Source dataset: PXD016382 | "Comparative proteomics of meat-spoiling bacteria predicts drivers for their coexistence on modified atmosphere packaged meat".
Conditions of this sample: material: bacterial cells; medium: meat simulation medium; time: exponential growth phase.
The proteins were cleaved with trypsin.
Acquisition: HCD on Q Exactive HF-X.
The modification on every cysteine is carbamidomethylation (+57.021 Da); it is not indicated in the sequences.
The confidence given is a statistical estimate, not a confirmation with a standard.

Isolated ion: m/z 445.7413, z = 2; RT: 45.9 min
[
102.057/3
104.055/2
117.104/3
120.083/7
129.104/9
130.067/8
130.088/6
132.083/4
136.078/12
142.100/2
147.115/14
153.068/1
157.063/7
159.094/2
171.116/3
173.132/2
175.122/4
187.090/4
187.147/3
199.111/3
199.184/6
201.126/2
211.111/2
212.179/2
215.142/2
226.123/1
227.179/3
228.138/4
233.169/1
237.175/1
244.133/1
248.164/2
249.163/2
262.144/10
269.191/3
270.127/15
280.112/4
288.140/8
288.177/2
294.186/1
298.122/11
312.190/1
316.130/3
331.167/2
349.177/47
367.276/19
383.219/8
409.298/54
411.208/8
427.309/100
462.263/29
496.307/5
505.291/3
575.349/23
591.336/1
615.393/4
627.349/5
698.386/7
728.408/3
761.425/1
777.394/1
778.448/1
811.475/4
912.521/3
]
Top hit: EWLISDK - 0.99
PTMs: none
Elemental formula: C41H63N9O13
Theoretical neutral mass: 889.4545 Da
Error: +15.2 ppm
Bonds covered: 6 of 6
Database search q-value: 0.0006
From protein: Uncharacterized protein (CNY62_02905, A0A291BW23)
Protein's organism: Brochothrix thermosphacta
Observed mass: 889.468 Da
Fragment annotation:
[
102.057/3 = a1
104.055/2 = none
117.104/3 = none
120.083/7 = none
129.104/9 = y1-H2O
130.067/8 = none
130.088/6 = y1-NH3
132.083/4 = none
136.078/12 = none
142.100/2 = none
147.115/14 = y1
153.068/1 = none
157.063/7 = none
159.094/2 = imm. W
171.116/3 = none
173.132/2 = none
175.122/4 = none
187.090/4 = none
187.147/3 = none
199.111/3 = none
199.184/6 = none
201.126/2 = none
211.111/2 = none
212.179/2 = none
215.142/2 = none
226.123/1 = none
227.179/3 = none
228.138/4 = none
233.169/1 = none
237.175/1 = none
244.133/1 = y2-H2O
248.164/2 = none
249.163/2 = none
262.144/10 = y2
269.191/3 = none
270.127/15 = none
280.112/4 = none
288.140/8 = a2
288.177/2 = y5 2+
294.186/1 = none
298.122/11 = b2-H2O
312.190/1 = none
316.130/3 = b2
331.167/2 = y3-H2O
349.177/47 = y3
367.276/19 = none
383.219/8 = none
409.298/54 = none
411.208/8 = b3-H2O
427.309/100 = none
462.263/29 = y4
496.307/5 = none
505.291/3 = none
575.349/23 = y5
591.336/1 = none
615.393/4 = none
627.349/5 = none
698.386/7 = none
728.408/3 = none
761.425/1 = y6
777.394/1 = none
778.448/1 = none
811.475/4 = none
912.521/3 = none
]